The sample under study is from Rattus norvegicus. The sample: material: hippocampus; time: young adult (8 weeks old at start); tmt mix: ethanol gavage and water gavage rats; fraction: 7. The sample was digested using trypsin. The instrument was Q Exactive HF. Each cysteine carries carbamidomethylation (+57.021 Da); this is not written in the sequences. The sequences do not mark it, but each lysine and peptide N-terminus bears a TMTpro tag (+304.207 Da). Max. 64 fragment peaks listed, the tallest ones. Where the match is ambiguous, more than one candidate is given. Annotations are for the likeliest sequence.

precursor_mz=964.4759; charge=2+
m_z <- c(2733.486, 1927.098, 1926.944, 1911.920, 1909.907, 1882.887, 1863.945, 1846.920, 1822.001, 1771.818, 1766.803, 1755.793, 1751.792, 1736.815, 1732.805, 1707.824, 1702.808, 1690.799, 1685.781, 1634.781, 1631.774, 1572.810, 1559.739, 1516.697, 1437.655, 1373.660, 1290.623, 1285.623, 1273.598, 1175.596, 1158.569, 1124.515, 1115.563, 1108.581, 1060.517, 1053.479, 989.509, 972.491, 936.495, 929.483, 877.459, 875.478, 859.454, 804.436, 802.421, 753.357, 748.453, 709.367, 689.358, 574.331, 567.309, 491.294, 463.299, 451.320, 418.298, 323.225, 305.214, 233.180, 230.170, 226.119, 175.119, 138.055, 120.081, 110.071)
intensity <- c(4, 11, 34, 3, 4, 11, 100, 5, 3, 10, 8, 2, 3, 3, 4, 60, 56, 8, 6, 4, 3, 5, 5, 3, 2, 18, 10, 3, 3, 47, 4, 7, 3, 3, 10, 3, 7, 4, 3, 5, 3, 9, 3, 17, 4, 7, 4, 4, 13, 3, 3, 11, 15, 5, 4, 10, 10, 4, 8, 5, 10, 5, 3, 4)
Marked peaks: {"y1 +R": 175.119, "y6": 804.436, "y7 +A": 875.478, "y8 +N": 989.509, "y9 +W": 1175.596, "y10 +D": 1290.623, "y11 +M(ox)": 1437.655, "b1 +W": 491.294, "b3 +M(ox)D": 753.357, "b5 +WN": 1053.479, "b6 +A": 1124.515, "y8-NH3": 972.491, "y9-NH3": 1158.569, "y10-NH3": 1273.598, "y11-CH4SO": 1373.660, "b2-CH4SO": 574.331, "b3-CH4SO": 689.358, "b6-CH4SO": 1060.517, "b8-CH4SO": 1285.623, "b11-NH3": 1736.815, "a1": 463.299, "intact tag": 305.214}
Ranked matches:
* WM(ox)DWNAPQIQYR (high, 99%)
Mods: oxidation on M2 | Chemical formula: C82[13C]7H127N21[15N]2O23S | Calculated mass: 1926.9371 Da | Error: +0.1 ppm | Intensity explained: 33% | Bond coverage: 7 of 11 | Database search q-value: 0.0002 | Neutral mass: 1926.937 Da | Residues the ladder does not order: P7-Y11